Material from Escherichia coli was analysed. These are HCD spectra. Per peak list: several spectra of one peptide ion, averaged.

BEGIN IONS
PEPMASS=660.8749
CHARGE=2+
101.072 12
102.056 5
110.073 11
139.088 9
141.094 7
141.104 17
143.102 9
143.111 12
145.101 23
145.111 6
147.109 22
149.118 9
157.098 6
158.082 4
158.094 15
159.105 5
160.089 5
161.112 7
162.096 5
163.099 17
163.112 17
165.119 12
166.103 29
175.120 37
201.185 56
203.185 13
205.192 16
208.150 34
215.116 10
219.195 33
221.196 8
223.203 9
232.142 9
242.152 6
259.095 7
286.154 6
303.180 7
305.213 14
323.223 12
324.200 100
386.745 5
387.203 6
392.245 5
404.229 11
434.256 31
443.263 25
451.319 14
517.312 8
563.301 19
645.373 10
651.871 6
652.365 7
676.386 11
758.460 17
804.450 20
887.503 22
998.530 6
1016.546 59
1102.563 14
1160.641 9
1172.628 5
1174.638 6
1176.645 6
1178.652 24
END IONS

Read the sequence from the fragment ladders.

The precursor has m/z 660.8749 and charge 2+, which gives a neutral mass of 1319.735 Da.

y-ion series, C-terminus onward, starting at 19.018 (water plus a proton):
y1 175.120: +156.102 = R
y2 232.142: +57.022 = G
y3 303.180: +71.038 = A
y4 404.229: +101.049 = T
y5 517.312: +113.083 = L/I
y6 645.373: +128.061 = Q
y7 758.460: +113.087 = L/I
y8 887.503: +129.043 = E
Gap from the last y ion to MH+: 433.24 = E with the terminal +304.21

b fragments, read from the N-terminus, starting with one proton (1.007):
b1 434.256: +433.249 = E with the terminal +304.21
b2 563.301: +129.045 = E
b3 676.386: +113.085 = L/I
b4 804.450: +128.064 = Q

The peptide that matches is [iTRAQ8plex]-EELQITAGR, with a calculated mass of 1319.735 Da. The ladders do not distinguish L from I.

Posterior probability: 0.99
Fragment matches: {"101.072": "imm(Q)", "102.056": "imm(E)", "158.094": "y1-NH3", "175.120": "y1", "215.116": "y2-NH3", "232.142": "y2", "286.154": "y3-NH3", "303.180": "y3", "305.213": "intact tag", "387.203": "y4-NH3", "404.229": "y4", "434.256": "b1", "517.312": "y5", "563.301": "b2", "645.373": "y6", "651.871": "precursor-H2O++", "652.365": "precursor-NH3++", "676.386": "b3", "758.460": "y7", "804.450": "b4", "887.503": "y8"}